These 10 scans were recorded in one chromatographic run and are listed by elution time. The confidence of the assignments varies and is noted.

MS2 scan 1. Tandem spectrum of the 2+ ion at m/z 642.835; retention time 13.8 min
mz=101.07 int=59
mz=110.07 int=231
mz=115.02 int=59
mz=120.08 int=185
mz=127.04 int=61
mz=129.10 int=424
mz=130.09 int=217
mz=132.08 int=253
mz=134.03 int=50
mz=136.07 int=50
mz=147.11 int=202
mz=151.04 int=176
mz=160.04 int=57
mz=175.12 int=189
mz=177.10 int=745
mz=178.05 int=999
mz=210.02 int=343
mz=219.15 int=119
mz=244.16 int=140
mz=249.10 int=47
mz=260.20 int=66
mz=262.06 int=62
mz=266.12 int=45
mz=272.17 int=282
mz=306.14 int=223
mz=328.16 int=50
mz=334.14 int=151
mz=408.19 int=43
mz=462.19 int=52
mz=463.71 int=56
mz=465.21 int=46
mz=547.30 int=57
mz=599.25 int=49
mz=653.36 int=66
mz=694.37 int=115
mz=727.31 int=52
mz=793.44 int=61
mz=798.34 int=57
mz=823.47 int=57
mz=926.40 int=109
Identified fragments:
m/z 147.11: y1
m/z 260.20: y2
m/z 823.47: y7
m/z 334.14: b2
m/z 462.19: b3
m/z 599.25: b4
m/z 727.31: b5
m/z 798.34: b6
m/z 926.40: b7
m/z 463.71: b7++
m/z 129.10: y1-H2O
m/z 130.09: y1-NH3
m/z 177.10: a1
m/z 306.14: a2
m/z 328.16: internal QAQ
m/z 465.21: internal QHQA
m/z 101.07: imm(Q)
m/z 110.07: imm(H)
m/z 120.08: imm(F)
Peptide matches:
1) [Carbamidomethyl]-FEQHQAQVIK - fair
2) FE[Carbamidomethyl]QHQAQVIK - speculative
Localization is not certain.
Measured neutral mass: 1283.655 Da

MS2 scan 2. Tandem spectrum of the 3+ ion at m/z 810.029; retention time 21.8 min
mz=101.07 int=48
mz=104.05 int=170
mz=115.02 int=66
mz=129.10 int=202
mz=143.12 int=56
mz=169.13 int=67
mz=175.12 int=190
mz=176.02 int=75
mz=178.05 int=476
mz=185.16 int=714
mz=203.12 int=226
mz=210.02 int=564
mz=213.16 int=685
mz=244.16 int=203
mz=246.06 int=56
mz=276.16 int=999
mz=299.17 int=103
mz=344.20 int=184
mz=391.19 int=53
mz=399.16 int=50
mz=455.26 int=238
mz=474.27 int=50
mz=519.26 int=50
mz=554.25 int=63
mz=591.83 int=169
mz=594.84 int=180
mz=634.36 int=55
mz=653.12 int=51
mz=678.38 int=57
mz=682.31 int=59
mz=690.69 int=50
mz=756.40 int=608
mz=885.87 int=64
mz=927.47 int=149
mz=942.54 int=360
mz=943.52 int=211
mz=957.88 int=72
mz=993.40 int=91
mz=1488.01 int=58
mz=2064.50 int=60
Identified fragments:
m/z 175.12: y1
m/z 276.16: y2
m/z 391.19: y3
m/z 554.25: y4
m/z 682.31: y5
m/z 957.88: y17++
m/z 993.40: y18++
m/z 213.16: b2
m/z 344.20: b3
m/z 185.16: a2
m/z 101.07: imm(Q)
m/z 104.05: imm(M)
Peptide matches:
1) VLMVAGSGNN[Deamidated]QDNSDDKQYDTR - speculative
2) VLMVAGSGN[Deamidated]NQDNSDDKQYDTR - speculative
3) VLMVAGSGNNQDN[Deamidated]SDDKQYDTR - speculative
4) VLMVAGSGNNQDNSDDKQYDTR with an M+1 precursor - speculative
Deamidation and a 13C precursor both add about 1 Da.
Measured neutral mass: 2427.065 Da

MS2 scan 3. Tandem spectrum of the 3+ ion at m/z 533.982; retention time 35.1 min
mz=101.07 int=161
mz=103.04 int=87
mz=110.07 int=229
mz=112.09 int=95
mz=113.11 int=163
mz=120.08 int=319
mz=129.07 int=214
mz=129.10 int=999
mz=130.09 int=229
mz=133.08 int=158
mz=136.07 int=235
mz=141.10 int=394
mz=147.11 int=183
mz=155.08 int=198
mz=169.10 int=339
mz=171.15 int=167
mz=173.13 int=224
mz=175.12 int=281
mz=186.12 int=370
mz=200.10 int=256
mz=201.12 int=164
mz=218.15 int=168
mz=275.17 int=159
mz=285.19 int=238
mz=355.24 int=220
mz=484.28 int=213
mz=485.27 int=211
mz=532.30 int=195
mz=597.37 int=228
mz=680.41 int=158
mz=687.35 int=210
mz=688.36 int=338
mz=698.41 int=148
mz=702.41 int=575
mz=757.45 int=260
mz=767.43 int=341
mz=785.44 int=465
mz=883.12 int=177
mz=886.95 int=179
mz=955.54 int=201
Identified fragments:
m/z 147.11: y1
m/z 218.15: y2
m/z 532.30: y4
m/z 702.41: y6
m/z 355.24: b3
m/z 484.28: b4
m/z 597.37: b5
m/z 698.41: b6
m/z 785.44: b7
m/z 955.54: b9
m/z 129.10: y1-H2O
m/z 130.09: y1-NH3
m/z 201.12: y2-NH3
m/z 680.41: b6-H2O
m/z 767.43: b7-H2O
m/z 171.15: a2
m/z 757.45: a7
m/z 112.09: imm(R-NH3)
Peptide matches:
1) VVRELTSLGLK[Carbamidomethyl]EAK - tentative
2) VVRELTSLGLKE[Carbamidomethyl]AK - speculative
Localization is not certain.
Measured neutral mass: 1598.924 Da

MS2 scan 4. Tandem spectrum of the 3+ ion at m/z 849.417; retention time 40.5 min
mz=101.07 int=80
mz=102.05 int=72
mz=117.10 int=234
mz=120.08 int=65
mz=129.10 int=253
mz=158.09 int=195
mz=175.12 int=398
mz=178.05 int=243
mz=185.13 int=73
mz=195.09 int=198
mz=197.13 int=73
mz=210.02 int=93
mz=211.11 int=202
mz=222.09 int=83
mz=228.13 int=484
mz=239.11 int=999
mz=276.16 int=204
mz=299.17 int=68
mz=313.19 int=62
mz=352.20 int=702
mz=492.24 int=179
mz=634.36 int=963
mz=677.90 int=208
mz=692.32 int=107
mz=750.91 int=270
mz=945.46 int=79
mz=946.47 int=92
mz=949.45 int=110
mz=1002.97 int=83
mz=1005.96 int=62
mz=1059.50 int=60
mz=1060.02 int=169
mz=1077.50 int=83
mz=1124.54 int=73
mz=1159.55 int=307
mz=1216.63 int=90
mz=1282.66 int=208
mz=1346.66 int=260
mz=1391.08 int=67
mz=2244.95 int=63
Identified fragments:
m/z 175.12: y1
m/z 276.16: y2
m/z 492.24: y4
m/z 692.32: y6
m/z 949.45: y9
m/z 1077.50: y10
m/z 945.46: y18++
m/z 1002.97: y19++
m/z 1159.55: y22++
m/z 228.13: b2
m/z 299.17: b3
m/z 158.09: y1-NH3
m/z 1059.50: y10-H2O
m/z 211.11: b2-NH3
m/z 101.07: imm(Q)
m/z 102.05: imm(E)
Peptide matches:
1) VQAELDAVRAEGQTQVSAAESETR with an M+1 precursor - good
Elemental formula: C103H173N33O42; Measured neutral mass: 2545.229 Da (M+1 peak)

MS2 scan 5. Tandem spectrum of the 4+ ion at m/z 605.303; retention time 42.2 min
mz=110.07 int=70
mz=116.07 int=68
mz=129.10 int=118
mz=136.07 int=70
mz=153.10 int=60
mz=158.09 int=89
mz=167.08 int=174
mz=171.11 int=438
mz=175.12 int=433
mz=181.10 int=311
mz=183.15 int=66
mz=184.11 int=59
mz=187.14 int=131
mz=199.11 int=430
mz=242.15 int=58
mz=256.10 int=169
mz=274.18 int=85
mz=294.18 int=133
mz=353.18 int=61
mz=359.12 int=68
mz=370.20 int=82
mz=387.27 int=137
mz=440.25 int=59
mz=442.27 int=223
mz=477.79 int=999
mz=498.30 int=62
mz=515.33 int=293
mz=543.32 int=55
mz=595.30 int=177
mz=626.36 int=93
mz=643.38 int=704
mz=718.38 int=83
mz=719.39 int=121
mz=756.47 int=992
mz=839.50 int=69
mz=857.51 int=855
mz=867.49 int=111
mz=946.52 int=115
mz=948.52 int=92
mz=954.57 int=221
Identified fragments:
m/z 175.12: y1
m/z 442.27: y4
m/z 543.32: y5
m/z 158.09: y1-NH3
m/z 199.11: b2-NH3
m/z 110.07: imm(H)
m/z 136.07: imm(Y)
Peptide matches:
1) KSVHEPMETGYKAVDAMTPIGR with an M+1 precursor - tentative
Measured neutral mass: 2417.183 Da (M+1 peak)

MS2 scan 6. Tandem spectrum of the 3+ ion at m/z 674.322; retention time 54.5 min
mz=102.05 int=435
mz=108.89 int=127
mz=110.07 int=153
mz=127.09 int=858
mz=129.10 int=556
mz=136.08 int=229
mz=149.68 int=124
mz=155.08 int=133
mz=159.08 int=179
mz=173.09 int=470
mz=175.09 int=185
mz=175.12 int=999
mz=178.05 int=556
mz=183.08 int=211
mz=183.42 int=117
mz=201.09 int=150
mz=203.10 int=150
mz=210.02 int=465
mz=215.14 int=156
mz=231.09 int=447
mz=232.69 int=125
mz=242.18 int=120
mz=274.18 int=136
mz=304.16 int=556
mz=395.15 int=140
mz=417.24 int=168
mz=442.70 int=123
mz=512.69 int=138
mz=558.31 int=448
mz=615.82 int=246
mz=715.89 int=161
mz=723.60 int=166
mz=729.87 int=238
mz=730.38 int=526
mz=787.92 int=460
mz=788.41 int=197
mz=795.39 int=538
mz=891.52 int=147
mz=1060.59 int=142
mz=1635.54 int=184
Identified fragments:
m/z 175.12: y1
m/z 304.16: y2
m/z 558.31: y9++
m/z 615.82: y10++
m/z 729.87: y12++
m/z 795.39: y13++
m/z 201.09: b2
m/z 183.08: b2-H2O
m/z 102.05: a1
m/z 173.09: a2
m/z 730.38: y12++ isotope
Peptide matches:
1) EATEMLDDAQLRTLEER with an M+1 precursor - good
Elemental formula: C82H138N24O33S; Measured neutral mass: 2019.944 Da (M+1 peak)

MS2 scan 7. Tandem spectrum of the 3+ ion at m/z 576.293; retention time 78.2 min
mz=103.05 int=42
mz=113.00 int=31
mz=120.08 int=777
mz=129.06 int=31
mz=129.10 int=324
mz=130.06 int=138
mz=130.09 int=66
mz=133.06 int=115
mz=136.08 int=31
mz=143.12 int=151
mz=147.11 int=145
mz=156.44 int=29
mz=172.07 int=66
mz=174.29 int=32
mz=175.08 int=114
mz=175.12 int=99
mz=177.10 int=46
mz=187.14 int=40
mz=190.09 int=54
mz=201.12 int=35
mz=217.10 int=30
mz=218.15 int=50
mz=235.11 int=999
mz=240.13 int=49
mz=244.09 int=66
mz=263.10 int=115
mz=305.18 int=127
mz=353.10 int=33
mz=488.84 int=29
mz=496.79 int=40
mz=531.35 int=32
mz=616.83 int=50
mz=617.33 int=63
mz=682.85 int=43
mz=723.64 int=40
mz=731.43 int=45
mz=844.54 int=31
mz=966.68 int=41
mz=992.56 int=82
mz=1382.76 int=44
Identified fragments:
m/z 147.11: y1
m/z 218.15: y2
m/z 305.18: y3
m/z 531.35: y5
m/z 992.56: y9
m/z 496.79: y9++
m/z 682.85: y12++
m/z 263.10: b2
m/z 129.10: y1-H2O
m/z 130.09: y1-NH3
m/z 201.12: y2-NH3
m/z 616.83: y11-NH3++
m/z 235.11: a2
m/z 244.09: internal DQ
m/z 120.08: imm(F)
m/z 617.33: y11-NH3++ isotope
Peptide matches:
1) DFVDQEGFEKLLSAK with an M+1 precursor - firm
Elemental formula: C78H120N18O26; Measured neutral mass: 1725.857 Da (M+1 peak)

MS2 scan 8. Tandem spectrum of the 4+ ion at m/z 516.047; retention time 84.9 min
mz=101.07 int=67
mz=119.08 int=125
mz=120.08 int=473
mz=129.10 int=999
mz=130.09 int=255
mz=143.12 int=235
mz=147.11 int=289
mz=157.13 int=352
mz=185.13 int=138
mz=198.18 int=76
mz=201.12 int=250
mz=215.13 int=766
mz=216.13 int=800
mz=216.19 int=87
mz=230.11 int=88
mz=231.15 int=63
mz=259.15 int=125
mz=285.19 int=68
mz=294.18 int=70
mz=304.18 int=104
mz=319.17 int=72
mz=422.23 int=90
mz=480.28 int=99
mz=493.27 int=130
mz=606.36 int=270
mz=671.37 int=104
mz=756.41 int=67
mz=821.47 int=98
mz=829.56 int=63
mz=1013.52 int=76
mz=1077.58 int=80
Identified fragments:
m/z 147.11: y1
m/z 294.18: y2
m/z 422.23: y4
m/z 493.27: y5
m/z 606.36: y6
m/z 821.47: y8
m/z 185.13: b2
m/z 1013.52: b9
m/z 129.10: y1-H2O
m/z 130.09: y1-NH3
m/z 157.13: a2
m/z 120.08: imm(F)
Peptide matches:
1) LADLESREVLLSKLAGAFK with an M+1 precursor - good
Elemental formula: C93H158N24O28; Measured neutral mass: 2060.159 Da (M+1 peak)

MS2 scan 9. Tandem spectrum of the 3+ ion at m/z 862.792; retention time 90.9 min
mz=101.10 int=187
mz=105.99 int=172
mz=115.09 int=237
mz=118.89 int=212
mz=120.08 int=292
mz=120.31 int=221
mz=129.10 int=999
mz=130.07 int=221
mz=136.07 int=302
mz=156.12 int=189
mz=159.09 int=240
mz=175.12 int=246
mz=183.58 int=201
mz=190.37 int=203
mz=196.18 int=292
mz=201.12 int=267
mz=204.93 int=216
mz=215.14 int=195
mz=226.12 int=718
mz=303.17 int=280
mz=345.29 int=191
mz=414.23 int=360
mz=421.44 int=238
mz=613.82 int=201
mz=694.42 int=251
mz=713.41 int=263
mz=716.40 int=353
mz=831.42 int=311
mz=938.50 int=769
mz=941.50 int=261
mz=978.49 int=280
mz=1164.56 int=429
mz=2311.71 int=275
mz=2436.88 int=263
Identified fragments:
m/z 175.12: y1
m/z 303.17: y3
m/z 716.40: y7
m/z 831.42: y8
m/z 978.49: y9
m/z 1164.56: y11
m/z 713.41: b6
m/z 938.50: b8
m/z 414.23: internal KGID
m/z 120.08: imm(F)
m/z 159.09: imm(W)
Peptide matches:
1) WLKGIDPQIVGLTGEFDTIQAGAR with an M+1 precursor - good
Elemental formula: C117H185N31O35; Measured neutral mass: 2585.354 Da (M+1 peak)

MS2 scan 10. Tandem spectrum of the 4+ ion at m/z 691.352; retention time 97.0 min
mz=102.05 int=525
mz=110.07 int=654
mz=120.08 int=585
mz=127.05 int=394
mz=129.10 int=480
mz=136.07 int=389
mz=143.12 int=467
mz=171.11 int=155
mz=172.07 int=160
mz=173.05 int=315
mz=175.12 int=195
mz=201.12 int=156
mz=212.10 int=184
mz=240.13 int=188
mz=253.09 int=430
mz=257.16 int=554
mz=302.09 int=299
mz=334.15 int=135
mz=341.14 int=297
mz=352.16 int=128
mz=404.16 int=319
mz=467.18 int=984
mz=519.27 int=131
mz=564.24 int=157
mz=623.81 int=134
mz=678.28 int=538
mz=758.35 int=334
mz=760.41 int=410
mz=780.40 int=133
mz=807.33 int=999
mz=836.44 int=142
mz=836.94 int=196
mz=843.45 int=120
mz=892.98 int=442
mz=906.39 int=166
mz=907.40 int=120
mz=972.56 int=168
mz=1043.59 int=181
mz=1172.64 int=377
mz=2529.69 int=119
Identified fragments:
m/z 519.27: y4
m/z 760.41: y6
m/z 972.56: y8
m/z 1043.59: y9
m/z 1172.64: y10
m/z 843.45: y15++
m/z 253.09: b2
m/z 127.05: b2++
m/z 352.16: b3
m/z 467.18: b4
m/z 564.24: b5
m/z 678.28: b6
m/z 807.33: b7
m/z 404.16: b7++
m/z 906.39: b8
m/z 129.10: y1-H2O
m/z 334.15: b3-H2O
m/z 143.12: internal VA-CO
m/z 171.11: internal VA
m/z 173.05: internal GD
m/z 212.10: internal PN
m/z 257.16: internal QK
m/z 302.09: internal GDE
m/z 341.14: internal PNE
m/z 102.05: imm(E)
m/z 110.07: imm(H)
Peptide matches:
1) HDVDPNEVVAVGDEIEALVLQKEDK with an M+1 precursor - firm
Elemental formula: C119H193N31O44; Measured neutral mass: 2761.379 Da (M+1 peak)

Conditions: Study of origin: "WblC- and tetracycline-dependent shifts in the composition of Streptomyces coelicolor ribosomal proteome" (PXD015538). Sample from Streptomyces coelicolor A3(2). The study tests whether the antibiotic-responsive transcription factor WblC (WhiB7) changes the protein composition of ribosomes during tetracycline stress in Streptomyces coelicolor. 70S ribosome fractions from untreated wild type, tetracycline-treated wild type and tetracycline-treated ΔwblC cells were compared by label-free quantitative proteomics. The sample: strain: A3(2); material: 70S ribosome fraction; genotype: wild type; treatment: untreated. Digestion was done with trypsin. Instrument: Q Exactive (fragmentation by HCD).